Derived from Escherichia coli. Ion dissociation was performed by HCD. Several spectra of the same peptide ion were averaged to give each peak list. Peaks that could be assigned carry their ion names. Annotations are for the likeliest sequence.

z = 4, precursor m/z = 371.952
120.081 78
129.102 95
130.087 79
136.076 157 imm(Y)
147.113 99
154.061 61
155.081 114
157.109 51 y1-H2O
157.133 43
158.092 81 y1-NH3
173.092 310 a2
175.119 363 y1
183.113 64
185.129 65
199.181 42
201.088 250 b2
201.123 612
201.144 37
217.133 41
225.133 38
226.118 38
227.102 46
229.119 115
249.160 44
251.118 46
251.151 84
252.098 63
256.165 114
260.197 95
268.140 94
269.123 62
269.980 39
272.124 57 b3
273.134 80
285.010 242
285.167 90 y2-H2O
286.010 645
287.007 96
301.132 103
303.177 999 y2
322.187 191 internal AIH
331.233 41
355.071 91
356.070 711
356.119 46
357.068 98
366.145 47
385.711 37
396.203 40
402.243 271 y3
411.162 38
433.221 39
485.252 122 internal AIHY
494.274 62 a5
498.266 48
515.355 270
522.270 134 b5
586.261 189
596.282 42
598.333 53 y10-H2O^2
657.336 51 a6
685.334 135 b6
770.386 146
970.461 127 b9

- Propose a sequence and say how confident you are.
  AEAIHYIGDLVQR
Confidence: 0.99
Runners-up: none

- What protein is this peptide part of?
  DNA-directed RNA polymerase subunit alpha (rpoA, P0A7Z4), residues 272 to 284.

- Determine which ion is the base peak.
  That peak, m/z 303.177, is y2: the last 2 residues (QR), charge 1+.